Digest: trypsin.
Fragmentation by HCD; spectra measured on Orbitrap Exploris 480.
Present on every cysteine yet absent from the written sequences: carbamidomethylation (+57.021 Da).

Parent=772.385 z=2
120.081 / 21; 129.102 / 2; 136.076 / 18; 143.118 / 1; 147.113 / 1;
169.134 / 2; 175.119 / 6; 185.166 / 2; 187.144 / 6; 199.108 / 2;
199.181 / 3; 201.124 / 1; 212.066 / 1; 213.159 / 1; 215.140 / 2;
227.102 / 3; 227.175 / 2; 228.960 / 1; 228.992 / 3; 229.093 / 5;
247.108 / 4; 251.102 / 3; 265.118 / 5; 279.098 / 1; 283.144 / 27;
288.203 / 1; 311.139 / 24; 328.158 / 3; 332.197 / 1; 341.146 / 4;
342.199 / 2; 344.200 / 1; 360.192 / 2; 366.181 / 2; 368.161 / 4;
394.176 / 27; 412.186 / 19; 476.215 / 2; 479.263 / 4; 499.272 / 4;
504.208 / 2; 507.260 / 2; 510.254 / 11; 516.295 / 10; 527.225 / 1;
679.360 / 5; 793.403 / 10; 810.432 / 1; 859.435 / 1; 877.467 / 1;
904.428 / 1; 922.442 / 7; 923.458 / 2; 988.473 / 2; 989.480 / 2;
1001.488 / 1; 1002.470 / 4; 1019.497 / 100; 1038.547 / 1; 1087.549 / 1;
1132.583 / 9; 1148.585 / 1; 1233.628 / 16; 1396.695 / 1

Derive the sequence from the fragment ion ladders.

Precursor (2+) at m/z 772.385: neutral mass 1542.755 Da.

For the y series, read from the C-terminus and start from water plus a proton (19.018):
y1 175.119: +156.101 = R
y2 288.203: +113.084 = L/I
y4 516.295: +228.092 = a gap that fits D + L/I, or E + V, or M + P, or N + N (order open)
y5 679.360: +163.065 = Y
y6 793.403: +114.043 = N
y7 922.442: +129.039 = E
y8 1019.497: +97.055 = P
y9 1132.583: +113.086 = L/I
y10 1233.628: +101.045 = T
y11 1396.695: +163.067 = Y
Gap between the last y ion and the whole peptide (MH+): 147.07 = F

b ions read from the N-terminal end; the starting point is a proton (1.007):
b2 311.139: +310.132 = a gap that fits F + Y (order open)
b3 412.186: +101.047 = T

Reading, N- to C-terminus: FYTLPENY<gap 228.092>LR (unresolved stretches are given as masses). L is written for L/I.

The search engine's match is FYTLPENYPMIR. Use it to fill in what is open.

The gap of 228.092 is PM, calculated 228.093.
Calculated mass 1542.754 Da; observed 1542.755 Da.

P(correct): 99%
Annotated peaks: Imm-F at 120.081, Imm-Y at 136.076, y1 at 175.119, int(TL-CO) at 187.144, int(PE-CO) at 199.108, int(TL) at 215.140, int(PE) at 227.102, int(YT-H2O) at 247.108, int(YT) at 265.118, a2 at 283.144, y2 at 288.203, b2 at 311.139, int(PEN) at 341.146, b3-H2O at 394.176, b3 at 412.186, y4-NH3 at 499.272, int(PENY) at 504.208, b4-H2O at 507.260, y8++ at 510.254, y4 at 516.295, y5 at 679.360, y6 at 793.403, y7-H2O at 904.428, y7 at 922.442, y8-H2O at 1001.488, y8-NH3 at 1002.470, y8 at 1019.497, y9 at 1132.583, y10 at 1233.628, y11 at 1396.695